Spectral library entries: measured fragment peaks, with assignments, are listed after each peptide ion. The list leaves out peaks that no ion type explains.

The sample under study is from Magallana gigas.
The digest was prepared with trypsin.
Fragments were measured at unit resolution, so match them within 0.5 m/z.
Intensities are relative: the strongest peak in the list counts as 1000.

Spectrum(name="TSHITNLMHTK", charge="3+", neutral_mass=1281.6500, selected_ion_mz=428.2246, peakList=[(189.09, 118, "b2"), (248.13, 107, "y2"), (315.35, 130, "y5++"), (365.78, 805, "y9+++"), (384.40, 157, "b7++"), (385.29, 259, "y3"), (386.18, 69, "y3 isotope"), (422.38, 650, "precursor-H2O+++"), (479.46, 251, "y8++"), (498.26, 76, "y4-H2O"), (516.26, 674, "y4"), (517.29, 172, "y4 isotope"), (518.32, 206, "b9++"), (547.94, 1000, "y9++"), (568.85, 161, "b10++"), (582.41, 69, "y10-H2O++"), (591.53, 178, "y10++"), (629.30, 114, "y5"), (654.38, 238, "b6"), (655.37, 93, "b6 isotope"), (767.45, 109, "b7")])
Confidence: 0.99